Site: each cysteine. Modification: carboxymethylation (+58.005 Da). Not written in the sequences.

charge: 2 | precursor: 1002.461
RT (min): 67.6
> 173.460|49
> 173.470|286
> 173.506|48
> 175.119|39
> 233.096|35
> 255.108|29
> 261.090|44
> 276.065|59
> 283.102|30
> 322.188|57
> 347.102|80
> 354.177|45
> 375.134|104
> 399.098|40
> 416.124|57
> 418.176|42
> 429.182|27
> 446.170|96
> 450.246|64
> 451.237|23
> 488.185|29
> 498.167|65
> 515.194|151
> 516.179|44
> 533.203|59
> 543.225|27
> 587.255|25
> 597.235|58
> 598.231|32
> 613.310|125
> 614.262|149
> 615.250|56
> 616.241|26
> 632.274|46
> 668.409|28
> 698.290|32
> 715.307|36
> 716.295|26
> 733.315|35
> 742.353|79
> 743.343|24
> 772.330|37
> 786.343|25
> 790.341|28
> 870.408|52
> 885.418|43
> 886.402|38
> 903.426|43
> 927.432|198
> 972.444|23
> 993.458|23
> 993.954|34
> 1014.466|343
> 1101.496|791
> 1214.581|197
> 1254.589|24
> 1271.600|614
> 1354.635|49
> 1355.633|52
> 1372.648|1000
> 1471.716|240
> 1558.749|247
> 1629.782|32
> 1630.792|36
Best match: VCNASVTGLSSGQEYQFR
Certainty: near certain, 99%
Modifications: only the fixed ones; Molecular formula: C84H130N24O31S; Calculated monoisotopic mass: 2002.9055 Da; Explained intensity: 84%; Backbone bonds with an ion: 16 of 17; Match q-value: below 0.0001; Residues the ladder does not order: V1-C2
Peak assignments: y1 (175.119), a2 (233.096), b2 (261.090), int(CN) (276.065), y2 (322.188), int(CNA) (347.102), b3 (375.134), a4 (418.176), b4 (446.170), y3 (450.246), b5-H2O (515.194), b5-NH3 (516.179), b5 (533.203), y4 (613.310), b6-H2O (614.262), b6-NH3 (615.250), b6 (632.274), b7-H2O (715.307), b7-NH3 (716.295), b7 (733.315), y5 (742.353), b8-H2O (772.330), b8 (790.341), y6 (870.408), b9-H2O (885.418), b9-NH3 (886.402), b9 (903.426), y7 (927.432), b10-H2O (972.444), p-H2O 2+ (993.458), p-NH3 2+ (993.954), y8 (1014.466), y9 (1101.496), y10 (1214.581), y11 (1271.600), y12-H2O (1354.635), y12-NH3 (1355.633), y12 (1372.648), y13 (1471.716), y14 (1558.749), y15 (1629.782), y15 isotope (1630.792)

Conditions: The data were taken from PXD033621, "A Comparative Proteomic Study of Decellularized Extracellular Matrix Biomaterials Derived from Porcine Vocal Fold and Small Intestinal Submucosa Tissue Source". The material is from Sus scrofa. Experimental condition: material: vocal fold; treatment: native (not decellularized). Digestion was done with trypsin. Instrument for these spectra: Orbitrap Fusion.